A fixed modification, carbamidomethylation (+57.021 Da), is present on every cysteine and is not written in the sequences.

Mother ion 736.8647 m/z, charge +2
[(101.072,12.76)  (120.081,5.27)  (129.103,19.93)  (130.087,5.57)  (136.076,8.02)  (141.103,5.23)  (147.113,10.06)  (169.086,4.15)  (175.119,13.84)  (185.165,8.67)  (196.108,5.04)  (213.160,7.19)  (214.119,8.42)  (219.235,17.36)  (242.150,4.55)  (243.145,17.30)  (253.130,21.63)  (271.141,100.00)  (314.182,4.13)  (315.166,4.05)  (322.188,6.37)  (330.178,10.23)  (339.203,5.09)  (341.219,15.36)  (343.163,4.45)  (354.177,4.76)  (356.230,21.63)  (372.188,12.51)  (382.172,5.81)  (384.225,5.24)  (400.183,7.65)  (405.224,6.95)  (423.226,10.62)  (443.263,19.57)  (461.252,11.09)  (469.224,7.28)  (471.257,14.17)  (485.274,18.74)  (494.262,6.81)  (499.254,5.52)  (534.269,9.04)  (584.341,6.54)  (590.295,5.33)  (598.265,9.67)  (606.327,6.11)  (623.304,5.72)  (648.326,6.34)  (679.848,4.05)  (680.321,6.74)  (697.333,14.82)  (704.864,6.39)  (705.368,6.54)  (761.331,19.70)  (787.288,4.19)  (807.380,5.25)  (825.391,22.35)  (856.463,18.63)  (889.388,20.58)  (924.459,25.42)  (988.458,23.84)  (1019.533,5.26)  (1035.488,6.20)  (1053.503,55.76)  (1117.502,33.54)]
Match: IK[GG]EVQYEM[Oxidation]FR
Chance of being right: 0.99
Other candidates: none in contention
Monoisotopic mass: 1471.7129 Da; Matched intensity: 48%; Protein: Teneurin-2 (TENM2, Q9NT68); Location: 2160-2169; Species: Homo sapiens
Peak identities: y1 (175.119) | y2 (322.188) | y3 (469.224) | y4 (598.265) | y5 (761.331) | y6 (889.388) | y7 (988.458) | y8 (1117.502) | y9(2+) (680.321) | b2 (356.230) | b3 (485.274) | b4 (584.341) | y3-64 (405.224) | y4-64 (534.269) | y5-64 (697.333) | y6-64 (825.391) | y7-64 (924.459) | y8-64 (1053.503) | y9-64(2+) (648.326) | b2-17 (339.203) | parent-64(2+) (704.864) | int. K[GG]EV (471.257) | Imm-Q (101.072) | Imm-F (120.081) | Imm-Y (136.076) | parent-64(2+) isotope (705.368)

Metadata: The sample material stems from Homo sapiens. Sample conditions: strain: U2OS; material: cells; treatment: MG132 (proteasome inhibitor); dose: 10 µM; time: 4 h; medium: DMEM with 10% fetal bovine serum; extract: diGly (K-ε-GG) antibody enrichment; fraction: pool P1. Proteins were cut into peptides with trypsin. The mass spectrometer used was Q Exactive, with HCD as the fragmentation method.